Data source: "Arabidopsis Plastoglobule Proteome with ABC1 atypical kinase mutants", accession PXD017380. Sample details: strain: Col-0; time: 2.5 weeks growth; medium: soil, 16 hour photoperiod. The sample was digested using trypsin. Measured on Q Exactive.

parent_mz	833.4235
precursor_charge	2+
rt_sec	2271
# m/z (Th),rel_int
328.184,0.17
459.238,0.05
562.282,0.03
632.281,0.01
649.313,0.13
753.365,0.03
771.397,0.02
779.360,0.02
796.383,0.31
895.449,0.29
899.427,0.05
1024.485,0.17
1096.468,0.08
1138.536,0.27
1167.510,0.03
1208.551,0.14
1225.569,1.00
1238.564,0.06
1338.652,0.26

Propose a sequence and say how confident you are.
1) LDVISNEVFSNC[+57.0215]LR | confident

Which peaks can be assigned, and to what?
328.184 = b3; 562.282 = y4; 632.281 = y5-NH3; 649.313 = y5; 771.397 = b7; 779.360 = y6-NH3; 796.383 = y6; 895.449 = y7; 1024.485 = y8; 1138.536 = y9; 1208.551 = y10-NH3; 1225.569 = y10; 1338.652 = y11

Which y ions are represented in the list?
y4, y5, y6, y7, y8, y9, y10 and y11.

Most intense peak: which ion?
You are looking at y10 at m/z 1225.569, which corresponds to the last 10 residues (SNEVFSNCLR), charge 1+.